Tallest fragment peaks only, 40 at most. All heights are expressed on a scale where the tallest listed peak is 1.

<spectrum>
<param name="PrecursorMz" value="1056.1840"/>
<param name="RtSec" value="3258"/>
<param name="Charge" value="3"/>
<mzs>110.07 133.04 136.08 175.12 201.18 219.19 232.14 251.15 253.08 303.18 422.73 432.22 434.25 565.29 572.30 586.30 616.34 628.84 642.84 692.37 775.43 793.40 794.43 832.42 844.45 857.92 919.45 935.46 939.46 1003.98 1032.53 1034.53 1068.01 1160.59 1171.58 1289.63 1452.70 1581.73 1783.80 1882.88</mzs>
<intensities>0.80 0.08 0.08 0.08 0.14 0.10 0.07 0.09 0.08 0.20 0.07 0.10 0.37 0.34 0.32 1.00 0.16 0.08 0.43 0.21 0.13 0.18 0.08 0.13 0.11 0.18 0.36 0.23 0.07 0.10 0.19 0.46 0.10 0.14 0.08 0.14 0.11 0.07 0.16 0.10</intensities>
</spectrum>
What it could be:
1. [+304.2054]-EMPLC[+57.0215]VHLVSDEYEQLSSEALEAGR (confidence 99%)
Mods: an iTRAQ 8-plex tag on the N-terminus and carbamidomethylation on C5; Calculated monoisotopic mass: 3165.5265 Da; Precursor mass error: +1.2 ppm; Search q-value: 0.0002; Neutral mass: 3165.530 Da; Residues whose order the peaks leave open: P3-L4, S10-D11, S18-E19, A20-L21
Ion assignments: 586.30 = b7++, 110.07 = imm H, 1034.53 = b6, 642.84 = b8++, 434.25 = b1, 919.45 = y9, 565.29 = b2, 935.46 = b5, 692.37 = b9++, 303.18 = y3, 1032.53 = y10, 857.92 = b12++, 793.40 = b11++, 616.34 = y6, 1783.80 = y16, 1160.59 = y11, 1289.63 = y12, 832.42 = y8, 775.43 = b4, 1452.70 = y13, 1003.98 = b14++, 432.22 = y4, 1068.01 = b15++, 1882.88 = y17, 251.15 = HL internal, 136.08 = imm Y, 133.04 = imm C(cam), 1171.58 = b7, 175.12 = y1, 1581.73 = y14, 232.14 = y2, 939.46 = b13++

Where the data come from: The sample was obtained from Penaeus vannamei. Sample conditions: material: hepatopancreas; treatment: white spot syndrome virus infection; time: 12 h post infection. Digestion: trypsin. Data acquired on Q Exactive HF.